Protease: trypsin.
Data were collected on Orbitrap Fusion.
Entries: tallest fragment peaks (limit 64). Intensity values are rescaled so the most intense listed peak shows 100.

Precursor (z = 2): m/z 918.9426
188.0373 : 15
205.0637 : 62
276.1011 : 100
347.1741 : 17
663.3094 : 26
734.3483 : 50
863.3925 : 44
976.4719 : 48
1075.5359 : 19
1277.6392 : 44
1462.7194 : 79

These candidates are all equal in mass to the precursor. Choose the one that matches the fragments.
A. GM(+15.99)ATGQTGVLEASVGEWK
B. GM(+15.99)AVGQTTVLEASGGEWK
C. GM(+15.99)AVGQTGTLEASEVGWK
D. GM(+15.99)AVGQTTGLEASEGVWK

Chosen: B (GM(+15.99)AVGQTTVLEASGGEWK). Match counts for b and y ions: 2 for A, 9 for B, 4 for C and 5 for D.

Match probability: 0.99
Fragment matches: 205.0637 -> b2 | 276.1011 -> b3 | 663.3094 -> y6 | 734.3483 -> y7 | 863.3925 -> y8 | 976.4719 -> y9 | 1075.5359 -> y10 | 1277.6392 -> y12 | 1462.7194 -> y14